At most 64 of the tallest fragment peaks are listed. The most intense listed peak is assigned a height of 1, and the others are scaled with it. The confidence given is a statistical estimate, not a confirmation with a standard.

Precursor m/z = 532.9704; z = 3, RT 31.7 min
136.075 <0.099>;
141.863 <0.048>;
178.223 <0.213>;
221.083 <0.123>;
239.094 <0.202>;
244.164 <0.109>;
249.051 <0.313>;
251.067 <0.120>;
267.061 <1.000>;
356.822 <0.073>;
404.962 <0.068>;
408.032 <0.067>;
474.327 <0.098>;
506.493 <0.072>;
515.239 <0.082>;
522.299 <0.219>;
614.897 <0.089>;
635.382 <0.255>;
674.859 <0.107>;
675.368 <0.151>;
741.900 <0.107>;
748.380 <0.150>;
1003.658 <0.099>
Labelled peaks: y2 244.164, b5 522.299, b6 635.382, y8 748.380
Best hit: HASIIILTSGTTGTPK - fairly confident
Chemical formula: C70H121N19O23 | Monoisotopic mass: 1595.8883 Da | Precursor mass error: +0.7 ppm | Intensity explained: 19% | Cleavages seen: 4 of 15 | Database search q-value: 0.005 | Residues the ladder does not order: H1-I5, L7-T8, S9-T14, P15-K16

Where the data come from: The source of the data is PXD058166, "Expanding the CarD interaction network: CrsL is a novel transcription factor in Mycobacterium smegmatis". Taxonomy: Mycolicibacterium smegmatis. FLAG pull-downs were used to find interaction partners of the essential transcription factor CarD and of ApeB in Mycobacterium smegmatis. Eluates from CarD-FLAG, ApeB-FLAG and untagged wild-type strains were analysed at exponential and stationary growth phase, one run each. Digestion of the proteins employed trypsin. MS instrument: Orbitrap Fusion Lumos | fragmentation: HCD.